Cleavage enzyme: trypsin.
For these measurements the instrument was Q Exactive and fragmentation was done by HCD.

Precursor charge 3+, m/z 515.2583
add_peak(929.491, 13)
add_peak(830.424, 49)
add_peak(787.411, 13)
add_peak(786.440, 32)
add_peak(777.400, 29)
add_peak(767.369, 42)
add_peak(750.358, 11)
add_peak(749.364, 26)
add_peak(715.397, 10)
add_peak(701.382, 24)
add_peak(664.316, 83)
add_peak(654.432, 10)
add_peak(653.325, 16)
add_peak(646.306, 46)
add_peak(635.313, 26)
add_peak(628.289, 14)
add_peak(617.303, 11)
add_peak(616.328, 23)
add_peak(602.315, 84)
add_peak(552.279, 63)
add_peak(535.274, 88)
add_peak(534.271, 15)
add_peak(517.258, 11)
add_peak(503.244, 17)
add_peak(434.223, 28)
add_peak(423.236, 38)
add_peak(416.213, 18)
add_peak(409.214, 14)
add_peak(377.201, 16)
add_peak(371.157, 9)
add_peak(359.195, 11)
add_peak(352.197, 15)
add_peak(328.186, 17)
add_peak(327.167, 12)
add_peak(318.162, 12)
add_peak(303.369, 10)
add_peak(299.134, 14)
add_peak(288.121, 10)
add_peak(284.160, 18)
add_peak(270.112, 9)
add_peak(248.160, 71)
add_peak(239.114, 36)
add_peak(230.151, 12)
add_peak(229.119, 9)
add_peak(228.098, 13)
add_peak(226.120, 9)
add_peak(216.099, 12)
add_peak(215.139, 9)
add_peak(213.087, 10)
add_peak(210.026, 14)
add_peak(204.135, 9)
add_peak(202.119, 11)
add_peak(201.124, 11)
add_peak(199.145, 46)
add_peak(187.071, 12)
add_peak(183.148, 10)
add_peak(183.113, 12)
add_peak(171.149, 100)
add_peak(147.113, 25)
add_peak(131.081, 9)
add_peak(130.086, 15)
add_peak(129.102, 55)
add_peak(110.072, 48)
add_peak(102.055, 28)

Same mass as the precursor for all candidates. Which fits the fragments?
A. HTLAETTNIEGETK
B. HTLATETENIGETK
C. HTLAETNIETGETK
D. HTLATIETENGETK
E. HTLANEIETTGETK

Candidate C. Totals of matched b and y ions: 10 for A, 9 for B, 14 for C, 8 for D and 9 for E.

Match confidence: confident
Peak annotations: E immonium at 102.06, H immonium at 110.07, y1-H2O at 129.10, y1-NH3 at 130.09, y1 at 147.11, int GE at 187.07, int TL at 215.14, int TN at 216.10, y2-H2O at 230.15, b2 at 239.11, y2 at 248.16, int ETG at 288.12, b6-H2O^2 at 318.16, b6^2 at 327.17, b3 at 352.20, y3-H2O at 359.20, y3 at 377.20, y4-H2O at 416.21, b4 at 423.24, y4 at 434.22, y5-H2O at 517.26, b5-H2O at 534.27, y5 at 535.27, b5 at 552.28, b6-H2O at 635.31, y6-H2O at 646.31, b6 at 653.33, y6 at 664.32, b7-H2O at 749.36, b7 at 767.37, y7 at 777.40
Probably co-isolated: VVEVPQTEK (2+, m/z 514.78): b2 at 199.15, b3 at 328.19, y5 at 602.32, y6 at 701.38, y7 at 830.42, y8 at 929.49